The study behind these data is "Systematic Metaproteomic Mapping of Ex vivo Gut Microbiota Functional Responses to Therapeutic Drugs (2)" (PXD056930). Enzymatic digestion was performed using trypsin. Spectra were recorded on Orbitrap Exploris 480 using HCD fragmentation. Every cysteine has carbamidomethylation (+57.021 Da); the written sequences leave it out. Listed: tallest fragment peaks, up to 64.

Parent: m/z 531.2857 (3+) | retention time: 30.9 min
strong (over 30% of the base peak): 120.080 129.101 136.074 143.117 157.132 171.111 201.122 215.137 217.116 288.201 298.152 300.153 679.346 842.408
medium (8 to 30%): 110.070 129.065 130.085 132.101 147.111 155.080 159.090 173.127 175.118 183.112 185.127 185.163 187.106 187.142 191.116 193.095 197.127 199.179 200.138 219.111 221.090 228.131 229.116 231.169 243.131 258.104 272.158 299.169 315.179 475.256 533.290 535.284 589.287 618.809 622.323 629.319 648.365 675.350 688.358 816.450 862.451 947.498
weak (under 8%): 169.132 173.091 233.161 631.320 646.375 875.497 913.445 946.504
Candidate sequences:
1. EIIGAEYKVEGDLR	0.99
PTMs: none; Molecular formula: C70H114N18O24; Bond coverage: 7 of 13; Measured neutral mass: 1590.835 Da
Fragment matches: 136.07 = immonium Y, 175.12 = y1, 215.14 = a2, 243.13 = b2, 288.20 = y2, 589.29 = y5, 618.81 = y11^2, 675.35 = y12^2, 688.36 = y6, 816.45 = y7